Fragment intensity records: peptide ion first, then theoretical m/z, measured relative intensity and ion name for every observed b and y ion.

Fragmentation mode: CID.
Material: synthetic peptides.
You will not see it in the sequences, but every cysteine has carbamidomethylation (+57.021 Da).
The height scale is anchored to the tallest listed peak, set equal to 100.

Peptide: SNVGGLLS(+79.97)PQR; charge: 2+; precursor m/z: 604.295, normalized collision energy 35
175.119[7%] <y1>;
202.082[27%] <b2>;
301.151[21%] <b3>;
303.178[8%] <y2>;
358.172[9%] <b4>;
397.202[6%] <y6++>;
400.230[52%] <y3>;
415.194[8%] <b5>;
425.713[14%] <y7++>;
454.223[2%] <y8++>;
503.758[81%] <y9++>;
528.278[31%] <b6>;
560.779[17%] <y10++>;
567.229[100%] <y4>;
641.362[22%] <b7>;
680.313[58%] <y5>;
793.397[16%] <y6>;
808.360[6%] <b8>;
850.418[41%] <y7>;
905.413[4%] <b9>;
907.440[72%] <y8>;
1006.508[13%] <y9>;
1033.471[7%] <b10>

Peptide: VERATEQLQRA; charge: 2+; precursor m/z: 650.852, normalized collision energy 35
229.118[3%] <b2>;
246.156[2%] <y2>;
374.215[3%] <y3>;
385.219[6%] <b3>;
407.706[2%] <b7++>;
423.227[1%] <y7++>;
456.257[2%] <b4>;
458.746[2%] <y8++>;
464.248[1%] <b8++>;
487.299[4%] <y4>;
528.278[6%] <b9++>;
536.797[43%] <y9++>;
557.304[4%] <b5>;
601.318[5%] <y10++>;
606.328[19%] <b10++>;
615.357[100%] <y5>;
686.347[18%] <b6>;
744.400[3%] <y6>;
814.405[7%] <b7>;
845.448[7%] <y7>;
916.485[13%] <y8>;
927.489[9%] <b8>;
1055.548[8%] <b9>

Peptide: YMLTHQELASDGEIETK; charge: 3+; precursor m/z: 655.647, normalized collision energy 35
245.647[1%] <y4++>;
248.160[11%] <y2>;
295.111[11%] <b2>;
310.169[2%] <y5++>;
377.203[6%] <y3>;
387.684[2%] <b6++>;
396.193[2%] <y7++>;
408.195[4%] <b3>;
439.709[12%] <y8++>;
452.205[10%] <b7++>;
475.227[12%] <y9++>;
490.287[12%] <y4>;
509.243[39%] <b4>;
531.769[7%] <y10++>;
544.266[29%] <b9++>;
587.782[22%] <b10++>;
596.291[2%] <y11++>;
619.330[11%] <y5>;
645.295[42%] <b11++>;
646.302[59%] <b5>;
673.806[4%] <b12++>;
676.351[47%] <y6>;
728.849[7%] <y13++>;
738.327[19%] <b13++>;
774.360[4%] <b6>;
779.373[16%] <y14++>;
791.378[40%] <y7>;
794.869[12%] <b14++>;
835.915[100%] <y15++>;
859.391[12%] <b15++>;
878.410[81%] <y8>;
901.435[9%] <y16++>;
903.403[17%] <b7>;
909.914[6%] <b16++>;
949.447[42%] <y9>;
1016.487[14%] <b8>;
1062.531[4%] <y10>;
1087.524[13%] <b9>;
1289.583[1%] <b11>

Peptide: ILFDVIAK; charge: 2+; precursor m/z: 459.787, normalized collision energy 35
227.175[26%] <b2>;
374.244[1%] <b3>;
545.329[4%] <y5>;
692.398[100%] <y6>;
805.482[6%] <y7>

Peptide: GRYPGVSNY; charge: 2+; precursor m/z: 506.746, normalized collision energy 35
182.081[23%] <y1>;
214.130[6%] <b2>;
296.124[21%] <y2>;
315.672[3%] <b6++>;
359.188[3%] <b7++>;
377.193[43%] <b3>;
383.156[55%] <y3>;
416.209[68%] <b8++>;
474.246[3%] <b4>;
482.225[3%] <y4>;
531.267[4%] <b5>;
539.246[1%] <y5>;
630.336[100%] <b6>;
636.299[44%] <y6>;
717.368[38%] <b7>;
799.362[9%] <y7>;
831.411[39%] <b8>

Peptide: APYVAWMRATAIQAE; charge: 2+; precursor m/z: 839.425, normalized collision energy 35
332.160[2%] <b3>;
347.156[14%] <y3>;
431.229[5%] <b4>;
460.240[8%] <y4>;
495.755[1%] <y9++>;
502.266[6%] <b5>;
531.277[8%] <y5>;
574.289[3%] <b10++>;
588.795[2%] <y10++>;
609.808[10%] <b11++>;
624.314[1%] <y11++>;
632.325[6%] <y6>;
666.350[16%] <b12++>;
673.848[6%] <y12++>;
688.345[8%] <b6>;
703.362[4%] <y7>;
730.379[74%] <b13++>;
755.380[3%] <y13++>;
765.898[100%] <b14++>;
803.906[10%] <y14++>;
819.386[8%] <b7>;
859.463[14%] <y8>;
975.487[10%] <b8>;
990.504[12%] <y9>;
1046.524[9%] <b9>;
1147.572[28%] <b10>;
1176.583[12%] <y10>;
1218.609[32%] <b11>;
1247.620[9%] <y11>;
1331.693[57%] <b12>;
1346.688[4%] <y12>;
1459.751[3%] <b13>

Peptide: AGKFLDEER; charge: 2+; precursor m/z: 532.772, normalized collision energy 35
175.119[6%] <y1>;
257.161[13%] <b3>;
304.162[30%] <y2>;
404.229[39%] <b4>;
433.204[48%] <y3>;
445.716[2%] <b8++>;
468.743[48%] <y7++>;
497.254[21%] <y8++>;
517.313[17%] <b5>;
548.231[30%] <y4>;
632.340[41%] <b6>;
661.315[62%] <y5>;
761.383[17%] <b7>;
808.384[100%] <y6>;
890.425[5%] <b8>;
936.479[1%] <y7>

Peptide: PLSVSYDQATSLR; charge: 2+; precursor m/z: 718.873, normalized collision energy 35
211.144[5%] <b2>;
288.203[3%] <y2>;
298.176[13%] <b3>;
375.235[14%] <y3>;
395.706[2%] <y7++>;
397.245[8%] <b4>;
476.283[18%] <y4>;
477.238[4%] <y8++>;
484.277[9%] <b5>;
520.754[6%] <y9++>;
547.320[19%] <y5>;
570.288[4%] <y10++>;
613.804[6%] <y11++>;
647.340[10%] <b6>;
670.346[9%] <y12++>;
675.378[41%] <y6>;
762.367[17%] <b7>;
790.405[42%] <y7>;
890.425[5%] <b8>;
953.469[46%] <y8>;
961.463[6%] <b9>;
1040.501[100%] <y9>;
1062.510[7%] <b10>;
1139.569[23%] <y10>;
1149.542[2%] <b11>;
1226.601[72%] <y11>;
1262.626[3%] <b12>;
1339.685[5%] <y12>

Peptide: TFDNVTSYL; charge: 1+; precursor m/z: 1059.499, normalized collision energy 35
364.150[2%] <b3>;
478.193[4%] <b4>;
483.245[3%] <y4>;
577.262[31%] <b5>;
582.313[2%] <y5>;
678.309[14%] <b6>;
696.356[3%] <y6>;
765.341[24%] <b7>;
811.383[4%] <y7>;
928.405[100%] <b8>

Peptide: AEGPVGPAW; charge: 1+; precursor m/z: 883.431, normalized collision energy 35
276.134[1%] <y2>;
373.187[17%] <y3>;
430.208[34%] <y4>;
454.230[3%] <b5>;
511.251[14%] <b6>;
529.277[2%] <y5>;
608.304[4%] <b7>;
626.330[31%] <y6>;
679.341[62%] <b8>;
683.351[100%] <y7>;
812.394[2%] <y8>

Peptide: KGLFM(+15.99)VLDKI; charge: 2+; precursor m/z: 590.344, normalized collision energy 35
260.197[20%] <y2>;
299.208[4%] <b3>;
375.224[14%] <y3>;
441.244[8%] <y7++>;
446.276[12%] <b4>;
460.749[2%] <b8++>;
488.308[12%] <y4>;
497.786[2%] <y8++>;
524.797[67%] <b9++>;
526.296[20%] <y9++>;
692.380[27%] <b6>;
734.412[6%] <y6>;
805.464[63%] <b7>;
881.480[8%] <y7>;
920.491[100%] <b8>;
994.564[4%] <y8>;
1048.586[20%] <b9>;
1051.586[27%] <y9>

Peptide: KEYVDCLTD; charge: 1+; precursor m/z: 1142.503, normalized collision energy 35
421.208[3%] <b3>;
508.207[2%] <y4>;
520.277[13%] <b4>;
623.234[5%] <y5>;
635.304[53%] <b5>;
722.303[3%] <y6>;
795.334[19%] <b6>;
885.366[11%] <y7>;
908.418[100%] <b7>;
1009.466[96%] <b8>;
1014.408[6%] <y8>

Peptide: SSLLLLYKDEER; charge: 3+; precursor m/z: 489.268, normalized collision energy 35
175.071[6%] <b2>;
288.155[2%] <b3>;
304.162[3%] <y2>;
338.667[1%] <y5++>;
401.239[3%] <b4>;
420.198[6%] <y6++>;
433.204[2%] <y3>;
459.787[2%] <b8++>;
476.740[8%] <y7++>;
514.324[3%] <b5>;
533.282[14%] <y8++>;
548.231[7%] <y4>;
581.821[2%] <b10++>;
589.824[27%] <y9++>;
627.408[7%] <b6>;
646.366[100%] <y10++>;
689.882[9%] <y11++>